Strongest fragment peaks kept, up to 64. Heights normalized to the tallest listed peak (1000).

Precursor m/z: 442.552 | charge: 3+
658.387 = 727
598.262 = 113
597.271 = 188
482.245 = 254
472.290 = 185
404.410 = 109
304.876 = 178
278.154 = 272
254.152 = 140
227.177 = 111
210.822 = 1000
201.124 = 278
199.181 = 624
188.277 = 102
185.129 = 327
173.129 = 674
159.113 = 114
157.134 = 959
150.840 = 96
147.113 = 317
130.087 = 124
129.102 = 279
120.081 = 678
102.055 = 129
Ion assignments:
147.113  y1 +K
278.154  y2 +M
482.245  y4 +GF
597.271  y5 +D
185.129  b2 +AL
129.102  y1-H2O
130.087  y1-NH3
254.152  b3-H2O
157.134  a2
173.129  int. LS-CO
201.124  int. LS
102.055  imm(E)
120.081  imm(F)
Potential peptides:
- ALSLNETDGFMK: 0.90
Cleavages seen: 5 of 11 | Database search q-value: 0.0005 | Species: Bacillus subtilis

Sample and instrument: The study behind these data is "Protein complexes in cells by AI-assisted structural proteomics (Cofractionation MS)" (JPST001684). The sample under study is from Bacillus subtilis subsp. subtilis str. 168. Sample details: strain: 168. Digest: trypsin. Source instrument: Q Exactive.